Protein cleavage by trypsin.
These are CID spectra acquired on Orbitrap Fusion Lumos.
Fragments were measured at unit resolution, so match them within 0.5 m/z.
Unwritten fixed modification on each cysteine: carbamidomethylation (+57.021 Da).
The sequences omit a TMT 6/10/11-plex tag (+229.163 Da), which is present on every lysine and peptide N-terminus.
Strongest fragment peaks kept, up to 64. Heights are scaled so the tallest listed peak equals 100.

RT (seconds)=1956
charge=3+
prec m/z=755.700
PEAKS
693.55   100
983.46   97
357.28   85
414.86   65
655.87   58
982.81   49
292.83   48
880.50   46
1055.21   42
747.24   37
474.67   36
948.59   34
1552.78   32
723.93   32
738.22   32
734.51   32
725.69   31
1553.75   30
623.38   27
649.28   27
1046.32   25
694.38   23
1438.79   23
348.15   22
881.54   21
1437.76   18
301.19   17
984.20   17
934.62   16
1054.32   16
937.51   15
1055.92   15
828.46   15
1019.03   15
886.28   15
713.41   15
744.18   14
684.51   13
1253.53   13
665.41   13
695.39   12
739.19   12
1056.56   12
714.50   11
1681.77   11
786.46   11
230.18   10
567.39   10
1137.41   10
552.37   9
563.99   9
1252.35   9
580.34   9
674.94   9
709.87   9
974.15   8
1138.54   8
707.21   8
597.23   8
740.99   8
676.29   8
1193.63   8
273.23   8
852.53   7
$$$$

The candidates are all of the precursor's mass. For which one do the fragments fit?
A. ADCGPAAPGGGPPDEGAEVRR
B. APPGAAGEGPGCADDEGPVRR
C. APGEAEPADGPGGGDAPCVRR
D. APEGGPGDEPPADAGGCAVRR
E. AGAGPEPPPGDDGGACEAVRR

Pick B, APPGAAGEGPGCADDEGPVRR. Counting the matched b and y ions gives 4 for A, 20 for B, 7 for C, 6 for D and 4 for E.

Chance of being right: 99%
Peak assignments:
y5++ 292.83
y6 713.41
y6++ 357.28
y7 828.46
y7++ 414.86
y13++ 693.55
y15++ 786.46
y18++ 886.28
y19++ 934.62
y20++ 982.81
y20+++ 655.87
b1 301.19
b4 552.37
b5 623.38
b8 880.50
b9 937.51
b14 1437.76
b15 1552.78
b16 1681.77
b20++ 1046.32
y5-NH3 567.39
y13-H2O++ 684.51
y20-H2O++ 974.15
b6-H2O 676.29
a1 273.23
a8 852.53
b8 13C 881.54
b15 13C 1553.75